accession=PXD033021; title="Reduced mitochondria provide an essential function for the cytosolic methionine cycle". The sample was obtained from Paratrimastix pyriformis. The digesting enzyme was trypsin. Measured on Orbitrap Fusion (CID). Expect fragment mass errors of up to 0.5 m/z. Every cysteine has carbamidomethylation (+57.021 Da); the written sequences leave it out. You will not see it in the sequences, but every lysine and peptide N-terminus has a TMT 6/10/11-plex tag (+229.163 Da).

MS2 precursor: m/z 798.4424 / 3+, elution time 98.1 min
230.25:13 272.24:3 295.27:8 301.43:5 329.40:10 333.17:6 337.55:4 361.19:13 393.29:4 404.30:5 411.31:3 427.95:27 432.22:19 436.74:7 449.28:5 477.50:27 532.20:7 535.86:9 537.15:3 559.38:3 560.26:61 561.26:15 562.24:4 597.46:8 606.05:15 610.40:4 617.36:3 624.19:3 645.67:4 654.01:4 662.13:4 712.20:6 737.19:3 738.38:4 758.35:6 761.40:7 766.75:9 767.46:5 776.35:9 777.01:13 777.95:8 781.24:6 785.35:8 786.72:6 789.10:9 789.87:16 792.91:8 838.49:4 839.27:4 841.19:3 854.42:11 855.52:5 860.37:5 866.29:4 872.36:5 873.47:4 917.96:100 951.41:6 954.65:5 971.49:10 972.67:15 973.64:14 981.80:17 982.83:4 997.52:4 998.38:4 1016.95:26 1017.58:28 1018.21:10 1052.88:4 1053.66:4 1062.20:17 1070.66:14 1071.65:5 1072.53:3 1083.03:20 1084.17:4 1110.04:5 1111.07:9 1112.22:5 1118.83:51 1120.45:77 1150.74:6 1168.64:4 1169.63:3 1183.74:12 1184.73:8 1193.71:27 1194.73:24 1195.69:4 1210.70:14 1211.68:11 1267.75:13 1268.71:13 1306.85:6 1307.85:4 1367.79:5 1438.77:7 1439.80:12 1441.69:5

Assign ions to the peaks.
917.96 y16++; 560.26 b3; 1016.95 y18++; 432.22 b2; 981.80 y17++; 606.05 y10++; 561.26 b3 isotope; 972.67 y17-H2O++; 1210.70 y10; 1070.66 b8; 361.19 b1; 1183.74 b9; 854.42 b6-H2O; 1211.68 y10 isotope; 329.40 b4++; 971.49 b7; 535.86 b8++; 785.35 b5; 1184.73 b9 isotope; 532.20 a3; 761.40 y13++; 333.17 a1; 855.52 b6-H2O isotope; 1110.04 b18++; 872.36 b6; 1071.65 b8 isotope; 767.46 b5-H2O; 738.38 y6-NH3; 997.52 y8-NH3; 272.24 y2

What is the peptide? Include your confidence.
1. MAQPQSVVLPVMQQAQRPR (confidence 0.99)

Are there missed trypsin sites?
None.

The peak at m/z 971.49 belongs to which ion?
m/z 971.49 = b7; the first 7 residues (MAQPQSV), charge 1+.